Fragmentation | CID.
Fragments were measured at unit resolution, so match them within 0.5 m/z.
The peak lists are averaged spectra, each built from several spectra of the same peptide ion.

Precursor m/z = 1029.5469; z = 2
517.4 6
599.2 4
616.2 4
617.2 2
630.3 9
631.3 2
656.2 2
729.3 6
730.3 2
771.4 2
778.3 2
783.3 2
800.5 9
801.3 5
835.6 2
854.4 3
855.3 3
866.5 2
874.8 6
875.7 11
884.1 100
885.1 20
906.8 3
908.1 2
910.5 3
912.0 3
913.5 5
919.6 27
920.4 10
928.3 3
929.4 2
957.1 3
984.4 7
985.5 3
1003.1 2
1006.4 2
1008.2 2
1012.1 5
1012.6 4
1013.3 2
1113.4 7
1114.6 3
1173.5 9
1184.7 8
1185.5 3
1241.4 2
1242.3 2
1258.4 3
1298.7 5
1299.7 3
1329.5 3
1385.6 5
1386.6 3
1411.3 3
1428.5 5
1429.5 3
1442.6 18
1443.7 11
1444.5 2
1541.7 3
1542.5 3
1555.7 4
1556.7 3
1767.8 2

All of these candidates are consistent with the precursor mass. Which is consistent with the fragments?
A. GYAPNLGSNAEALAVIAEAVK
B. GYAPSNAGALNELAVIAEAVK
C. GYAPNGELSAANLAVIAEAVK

A, peptide GYAPNLGSNAEALAVIAEAVK. b and y ions matched to peaks: 22 for A, 12 for B and 14 for C.

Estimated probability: 0.99
Peak identities: 517.4 (y_5), 630.3 (y_6 +I), 729.3 (y_7 +V), 800.5 (y_8 +A), 913.5 (y_9 +L), 984.4 (y_10 +A), 1184.7 (y_12 +AE), 1298.7 (y_13 +N), 1385.6 (y_14 +S), 1442.6 (y_15 +G), 1555.7 (y_16 +L), 835.6 (y_17²⁺ +N), 884.1 (y_18²⁺ +P), 919.6 (y_19²⁺ +A), 616.2 (b_6), 1258.4 (b_13), 1329.5 (b_14 +A), 1428.5 (b_15 +V), 1541.7 (b_16 +I), 783.3 (y_8-NH3), 599.2 (b_6-NH3), 656.2 (b_7-NH3), 928.3 (b_10-NH3), 1241.4 (b_13-NH3), 617.2 (b_6 iso1), 631.3 (y_6 iso1), 730.3 (y_7 iso1), 929.4 (b_10-NH3 iso1), 985.5 (y_10 iso1), 1185.5 (y_12 iso1), 1242.3 (b_13-NH3 iso1), 1299.7 (y_13 iso1), 1386.6 (y_14 iso1), 1429.5 (b_15 iso1), 1443.7 (y_15 iso1), 1542.5 (b_16 iso1), 1556.7 (y_16 iso1)